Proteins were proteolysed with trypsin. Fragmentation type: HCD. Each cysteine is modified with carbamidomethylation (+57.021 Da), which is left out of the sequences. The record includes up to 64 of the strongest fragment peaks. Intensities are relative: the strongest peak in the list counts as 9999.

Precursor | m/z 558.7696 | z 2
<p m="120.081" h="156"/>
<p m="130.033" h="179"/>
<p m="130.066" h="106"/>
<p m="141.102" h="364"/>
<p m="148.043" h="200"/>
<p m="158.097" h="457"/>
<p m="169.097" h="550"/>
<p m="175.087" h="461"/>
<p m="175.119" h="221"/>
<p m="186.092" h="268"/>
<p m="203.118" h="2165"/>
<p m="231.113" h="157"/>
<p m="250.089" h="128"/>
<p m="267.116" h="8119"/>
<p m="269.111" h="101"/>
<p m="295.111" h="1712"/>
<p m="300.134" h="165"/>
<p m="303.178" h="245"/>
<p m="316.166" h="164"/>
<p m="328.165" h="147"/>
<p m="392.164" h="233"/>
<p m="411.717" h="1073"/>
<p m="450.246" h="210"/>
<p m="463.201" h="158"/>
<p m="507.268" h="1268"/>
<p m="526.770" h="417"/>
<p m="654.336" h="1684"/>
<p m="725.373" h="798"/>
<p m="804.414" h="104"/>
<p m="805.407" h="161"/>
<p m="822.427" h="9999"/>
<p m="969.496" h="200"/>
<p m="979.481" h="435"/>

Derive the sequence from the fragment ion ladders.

Precursor neutral mass is 1115.525 Da (m/z 558.7696, charge state 2+).

y ions read from the C-terminal end; the starting point is water plus a proton (19.018):
y1 175.119: +156.101 = R
y ion 303.178: +128.059 = possibly Q, or A + G
y ion 450.246: +147.068 = F
y ion 507.268: +57.022 = G
y ion 654.336: +147.068 = F
y ion 725.373: +71.037 = A
y ion 822.427: +97.054 = P
y ion 969.496: +147.069 = F
The whole peptide (MH+) lies 147.04 above the last y ion, matching M(+15.99)

b series read N-terminus first; origin at a proton (1.007):
b2 295.111: +294.104 = possibly F + M(+15.99), or M + Y
b3 392.164: +97.053 = P
b4 463.201: +71.037 = A

These steps get as far as M[+15.9949]FPAFGF{128.059}R, leaving the gaps open.

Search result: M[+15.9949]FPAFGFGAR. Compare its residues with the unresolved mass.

128.059 = GA (calculated 128.059)
Its calculated mass is 1115.522 Da, and the precursor gives 1115.525.

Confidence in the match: 99%
Marked peaks: y8 822.427; a2 267.116; b2 295.111; y6 654.336; y5 507.268; y8++ 411.717; y7 725.373; internal PA 169.097; prec-CH4SO++ 526.770; internal PA-CO 141.102; y3 303.178; b3 392.164; y1 175.119; y4 450.246; y9 969.496; internal FPA 316.166; y8-NH3 805.407; b4 463.201; b2-CH4SO 231.113; imm(F) 120.081; b3-CH4SO 328.165